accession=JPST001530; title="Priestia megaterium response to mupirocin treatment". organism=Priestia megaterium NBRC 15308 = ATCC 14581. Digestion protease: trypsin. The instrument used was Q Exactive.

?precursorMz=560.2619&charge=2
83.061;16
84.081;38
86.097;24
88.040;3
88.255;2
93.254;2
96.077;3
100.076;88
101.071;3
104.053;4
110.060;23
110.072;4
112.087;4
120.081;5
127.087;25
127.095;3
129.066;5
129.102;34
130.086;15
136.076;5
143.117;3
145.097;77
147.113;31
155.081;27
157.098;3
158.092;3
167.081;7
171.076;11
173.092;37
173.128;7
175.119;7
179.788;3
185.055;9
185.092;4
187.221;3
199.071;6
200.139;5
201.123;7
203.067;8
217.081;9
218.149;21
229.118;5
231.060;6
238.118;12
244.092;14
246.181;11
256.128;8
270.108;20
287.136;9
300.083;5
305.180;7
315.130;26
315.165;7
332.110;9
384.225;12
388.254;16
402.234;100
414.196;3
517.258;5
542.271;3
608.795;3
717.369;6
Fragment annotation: [(147.113, "y1 +K"), (218.149, "y2 +A"), (305.180, "y3 +S"), (402.234, "y4 +P"), (517.258, "y5 +D"), (173.092, "b2 +AT"), (129.102, "y1-H2O"), (130.086, "y1-NH3"), (200.139, "y2-H2O"), (201.123, "y2-NH3"), (384.225, "y4-H2O"), (155.081, "b2-H2O"), (270.108, "b3-H2O"), (145.097, "a2"), (157.098, "PS-CO internal"), (167.081, "PS-H2O internal"), (185.055, "DS-H2O internal"), (185.092, "PS internal"), (199.071, "TD-H2O internal"), (203.067, "DS internal"), (217.081, "TD internal"), (229.118, "LD internal"), (231.060, "DD internal"), (238.118, "PSA-H2O internal"), (256.128, "PSA internal"), (332.110, "TDD internal"), (84.081, "immonium K-NH3"), (86.097, "immonium L/I"), (88.040, "immonium D")]
Match: ATDDSLDPSAK
Certainty: secure, 99%
Molecular formula: C45H74N12O21
Calculated mass: 1118.5091 Da
Error: +0.1 ppm
Share of listed intensity explained: 62%
Bond coverage: 6 of 10
Species: Priestia megaterium
Precursor neutral mass: 1118.509 Da